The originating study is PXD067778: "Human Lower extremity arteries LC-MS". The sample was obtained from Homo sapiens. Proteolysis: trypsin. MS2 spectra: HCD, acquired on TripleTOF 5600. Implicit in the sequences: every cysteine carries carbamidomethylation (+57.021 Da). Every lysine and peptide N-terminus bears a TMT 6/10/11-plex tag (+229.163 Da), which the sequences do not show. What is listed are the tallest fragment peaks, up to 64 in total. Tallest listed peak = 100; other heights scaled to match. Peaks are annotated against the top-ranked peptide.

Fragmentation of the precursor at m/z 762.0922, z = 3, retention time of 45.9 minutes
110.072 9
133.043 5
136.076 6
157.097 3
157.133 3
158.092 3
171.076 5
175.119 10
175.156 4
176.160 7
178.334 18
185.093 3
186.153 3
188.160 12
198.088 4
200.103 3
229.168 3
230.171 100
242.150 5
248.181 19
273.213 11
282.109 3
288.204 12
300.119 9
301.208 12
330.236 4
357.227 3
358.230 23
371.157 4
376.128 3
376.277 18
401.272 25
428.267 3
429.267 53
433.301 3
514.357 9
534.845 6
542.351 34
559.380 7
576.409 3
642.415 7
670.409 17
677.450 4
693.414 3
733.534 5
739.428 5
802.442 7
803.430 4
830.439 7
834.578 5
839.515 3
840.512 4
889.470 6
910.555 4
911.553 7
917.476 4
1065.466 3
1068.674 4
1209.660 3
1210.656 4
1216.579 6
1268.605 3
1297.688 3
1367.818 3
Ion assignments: 376.28 y1 +K, 733.53 y2 +K, 834.58 y3 +T, 1068.67 y5 +AY, 534.85 y5^2, 301.21 b1 +A, 358.23 b2 +G, 429.27 b3 +A, 542.35 b4 +L, 670.41 b5 +Q, 830.44 b6 +C, 917.48 b7 +S, 1216.58 b10 +PSD, 273.21 a1, 330.24 a2, 401.27 a3, 514.36 a4, 642.42 a5, 802.44 a6, 157.10 SP-CO internal, 185.09 SP internal, 242.15 LQ internal, 282.11 PSD-H2O internal, 300.12 PSD internal, 371.16 PSDA internal, 376.13 QCS internal, 693.41 AYTK internal, 133.04 C(cam) immonium, 136.08 Y immonium, 230.17 cleaved tag
Best match: AGALQCSPSDAYTKK (firm, 99%)
Formula: C91[13C]12H169N22[15N]3O30S
Calculated mass: 2283.2502 Da
Precursor error: +2.0 ppm
Intensity explained: 68%
Cleavages seen: 11 of 14
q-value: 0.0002
Taxon: Homo sapiens
Order taken from the database: P8-D10, A11-Y12